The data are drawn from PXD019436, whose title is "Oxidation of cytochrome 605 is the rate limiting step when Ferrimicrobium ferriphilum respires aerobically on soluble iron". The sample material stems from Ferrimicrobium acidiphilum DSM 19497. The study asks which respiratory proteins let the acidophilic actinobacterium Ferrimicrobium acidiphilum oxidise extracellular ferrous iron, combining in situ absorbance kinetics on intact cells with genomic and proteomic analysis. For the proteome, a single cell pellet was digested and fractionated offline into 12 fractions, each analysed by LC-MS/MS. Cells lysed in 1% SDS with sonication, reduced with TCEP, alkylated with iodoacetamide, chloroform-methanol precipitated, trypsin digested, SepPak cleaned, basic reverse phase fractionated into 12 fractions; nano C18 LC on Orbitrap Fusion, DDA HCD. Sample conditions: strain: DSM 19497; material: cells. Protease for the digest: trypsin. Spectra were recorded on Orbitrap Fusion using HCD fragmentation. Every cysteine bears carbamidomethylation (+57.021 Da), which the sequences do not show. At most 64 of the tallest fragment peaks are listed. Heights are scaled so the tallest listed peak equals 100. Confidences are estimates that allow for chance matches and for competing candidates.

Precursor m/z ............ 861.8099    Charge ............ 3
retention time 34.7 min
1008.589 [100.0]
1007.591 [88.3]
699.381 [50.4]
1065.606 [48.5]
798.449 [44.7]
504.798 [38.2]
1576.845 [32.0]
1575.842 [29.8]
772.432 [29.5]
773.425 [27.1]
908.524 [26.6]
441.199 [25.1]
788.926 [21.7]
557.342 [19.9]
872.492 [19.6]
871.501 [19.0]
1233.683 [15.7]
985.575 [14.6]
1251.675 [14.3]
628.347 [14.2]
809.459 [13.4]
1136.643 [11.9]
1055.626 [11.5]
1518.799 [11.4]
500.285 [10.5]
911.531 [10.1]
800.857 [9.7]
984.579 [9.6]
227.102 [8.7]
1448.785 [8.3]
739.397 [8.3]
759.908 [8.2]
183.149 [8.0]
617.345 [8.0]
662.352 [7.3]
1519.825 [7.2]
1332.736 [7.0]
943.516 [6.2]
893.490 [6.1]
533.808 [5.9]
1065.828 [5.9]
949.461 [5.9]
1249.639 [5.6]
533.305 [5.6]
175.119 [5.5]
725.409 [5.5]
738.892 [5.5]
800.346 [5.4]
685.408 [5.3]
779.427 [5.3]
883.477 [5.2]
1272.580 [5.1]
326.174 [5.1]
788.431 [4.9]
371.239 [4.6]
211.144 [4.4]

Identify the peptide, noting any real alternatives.
VTGTTVHLVVPEVDAGPIVAQEPVR (secure)

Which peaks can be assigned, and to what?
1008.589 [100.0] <y9>
1007.591 [88.3] <b10>
699.381 [50.4] <y6>
1065.606 [48.5] <y10>
798.449 [44.7] <y7>
504.798 [38.2] <y9²⁺>
1576.845 [32.0] <y15>
1575.842 [29.8] <b16>
772.432 [29.5] <n/a>
773.425 [27.1] <n/a>
908.524 [26.6] <b9>
441.199 [25.1] <PEVD internal>
788.926 [21.7] <y15²⁺>
557.342 [19.9] <n/a>
872.492 [19.6] <n/a>
871.501 [19.0] <n/a>
1233.683 [15.7] <b12>
985.575 [14.6] <n/a>
1251.675 [14.3] <y12>
628.347 [14.2] <y5>
809.459 [13.4] <b8>
1136.643 [11.9] <y11>
1055.626 [11.5] <n/a>
1518.799 [11.4] <b15>
500.285 [10.5] <y4>
911.531 [10.1] <y8>
800.857 [9.7] <n/a>
984.579 [9.6] <n/a>
227.102 [8.7] <PE internal>
1448.785 [8.3] <n/a>
739.397 [8.3] <n/a>
759.908 [8.2] <b15²⁺>
183.149 [8.0] <PI-CO internal>
617.345 [8.0] <b12²⁺>
662.352 [7.3] <n/a>
1519.825 [7.2] <n/a>
1332.736 [7.0] <b13>
943.516 [6.2] <n/a>
893.490 [6.1] <b18²⁺>
533.808 [5.9] <y10²⁺ iso1>
1065.828 [5.9] <n/a>
949.461 [5.9] <n/a>
1249.639 [5.6] <n/a>
533.305 [5.6] <y10²⁺>
175.119 [5.5] <y1>
725.409 [5.5] <n/a>
738.892 [5.5] <n/a>
800.346 [5.4] <n/a>
685.408 [5.3] <n/a>
779.427 [5.3] <b16-H2O²⁺>
883.477 [5.2] <n/a>
1272.580 [5.1] <n/a>
326.174 [5.1] <VPE internal>
788.431 [4.9] <b16²⁺>
371.239 [4.6] <y3>
211.144 [4.4] <PI internal>

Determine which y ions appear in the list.
y1, y3, y4, y5, y6, y7, y8, y9, y10, y11, y12 and y15.

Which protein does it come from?
Phosphoribosylglycinamide formyltransferase (purN, A0A0D8FTW5), residues 130 to 154.

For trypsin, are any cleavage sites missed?
None were missed.

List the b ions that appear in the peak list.
b8, b9, b10, b12, b13, b15, b16 and b18.